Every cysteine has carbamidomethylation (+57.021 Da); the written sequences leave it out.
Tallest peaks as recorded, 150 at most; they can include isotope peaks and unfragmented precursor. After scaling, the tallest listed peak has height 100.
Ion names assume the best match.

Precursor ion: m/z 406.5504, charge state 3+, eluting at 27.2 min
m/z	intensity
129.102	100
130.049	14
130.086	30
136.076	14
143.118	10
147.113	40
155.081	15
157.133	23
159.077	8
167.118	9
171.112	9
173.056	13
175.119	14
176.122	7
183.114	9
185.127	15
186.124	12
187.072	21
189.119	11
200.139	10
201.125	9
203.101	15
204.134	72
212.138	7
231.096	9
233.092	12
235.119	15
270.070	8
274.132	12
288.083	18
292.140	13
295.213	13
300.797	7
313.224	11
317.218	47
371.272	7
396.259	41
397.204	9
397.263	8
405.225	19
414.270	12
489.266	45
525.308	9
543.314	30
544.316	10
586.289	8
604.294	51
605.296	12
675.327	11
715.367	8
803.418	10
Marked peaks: 129.102 y_1-H2O+; 130.086 y_1-NH3+; 143.118 int LG-CO; 147.113 y_1+; 157.133 int AL-CO; 159.077 int AD-CO; 171.112 int LG; 173.056 int DG; 183.114 b_2-NH3+; 185.127 int AL; 186.124 y_2-H2O+; 187.072 int AD; 200.139 b_2+; 203.101 int TE-CO; 204.134 y_2+; 231.096 int TE; 288.083 int DGD; 295.213 b_3-H2O+; 313.224 b_3+; 317.218 y_3+; 396.259 b_4-H2O+; 397.263 b_4-H2O+ isotope; 414.270 b_4+; 489.266 y_5+; 543.314 b_5+; 544.316 b_5+ isotope; 604.294 y_6+; 605.296 y_6+ isotope; 675.327 y_7+
Peptide candidates:
1. KALTEADGDLGK (confidence 99%)
Modified residues: none
Mass error: -0.5 ppm
Matched intensity: 75%
Protein: Elongation factor Ts (tsf, Q1LNF7)
Residues: 25-36
Taxon: Cupriavidus metallidurans
Measured neutral mass: 1216.629 Da

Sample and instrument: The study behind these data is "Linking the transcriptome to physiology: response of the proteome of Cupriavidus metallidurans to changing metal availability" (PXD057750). The sample is from Cupriavidus metallidurans CH34. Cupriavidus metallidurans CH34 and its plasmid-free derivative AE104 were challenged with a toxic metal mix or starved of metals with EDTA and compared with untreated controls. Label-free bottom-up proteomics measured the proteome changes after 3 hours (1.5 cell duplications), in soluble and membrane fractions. Sample conditions: medium: Tris-buffered mineral salt medium with sodium gluconate. Peptides were produced with trypsin as the protease. The fragmentation method was HCD, and the measurements were made on Orbitrap Exploris 480.